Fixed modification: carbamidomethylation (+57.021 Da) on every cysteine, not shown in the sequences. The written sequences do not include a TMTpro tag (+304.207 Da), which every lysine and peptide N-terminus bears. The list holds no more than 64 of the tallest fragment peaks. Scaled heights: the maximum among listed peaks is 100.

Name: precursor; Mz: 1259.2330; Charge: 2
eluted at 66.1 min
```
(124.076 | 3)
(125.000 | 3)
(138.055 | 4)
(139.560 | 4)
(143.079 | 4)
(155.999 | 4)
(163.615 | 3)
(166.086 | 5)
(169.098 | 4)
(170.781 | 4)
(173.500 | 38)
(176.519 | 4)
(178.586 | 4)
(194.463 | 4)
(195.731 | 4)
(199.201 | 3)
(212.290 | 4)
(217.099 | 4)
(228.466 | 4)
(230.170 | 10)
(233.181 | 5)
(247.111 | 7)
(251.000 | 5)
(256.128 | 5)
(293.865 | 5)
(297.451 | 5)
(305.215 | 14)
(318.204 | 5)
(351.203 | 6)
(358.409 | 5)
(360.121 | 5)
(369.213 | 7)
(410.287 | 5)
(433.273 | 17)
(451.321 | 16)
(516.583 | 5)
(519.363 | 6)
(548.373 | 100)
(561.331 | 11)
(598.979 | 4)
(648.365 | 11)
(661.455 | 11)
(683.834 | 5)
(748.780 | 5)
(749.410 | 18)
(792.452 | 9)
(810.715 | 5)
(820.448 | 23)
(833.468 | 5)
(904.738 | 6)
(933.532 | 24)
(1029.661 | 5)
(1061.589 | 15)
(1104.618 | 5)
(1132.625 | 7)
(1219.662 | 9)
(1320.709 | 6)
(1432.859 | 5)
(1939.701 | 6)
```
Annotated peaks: 451.321 -> y1; 548.373 -> y2; 661.455 -> y3; 1029.661 -> y7; 433.273 -> b1; 561.331 -> b2; 648.365 -> b3; 749.410 -> b4; 820.448 -> b5; 933.532 -> b6; 1061.589 -> b7; 1132.625 -> b8; 1219.662 -> b9; 1320.709 -> b10; 792.452 -> a5; 169.098 -> internal PA; 256.128 -> internal PAS; 369.213 -> internal PASL; 305.215 -> cleaved tag
Suggested sequence: QQSTALQASTPAPASLLPK, very high, 99%
Matched intensity: 59%; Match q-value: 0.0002; Protein match: Zinc finger protein 592 (Predicted) (Zfp592, A6JCE7); Observed mass: 2516.451 Da

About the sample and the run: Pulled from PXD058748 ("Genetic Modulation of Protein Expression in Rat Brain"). Sample organism: Rattus norvegicus. Enzymatic digestion was performed using trypsin. Peptides were fragmented with HCD and the spectra were recorded on Orbitrap Fusion.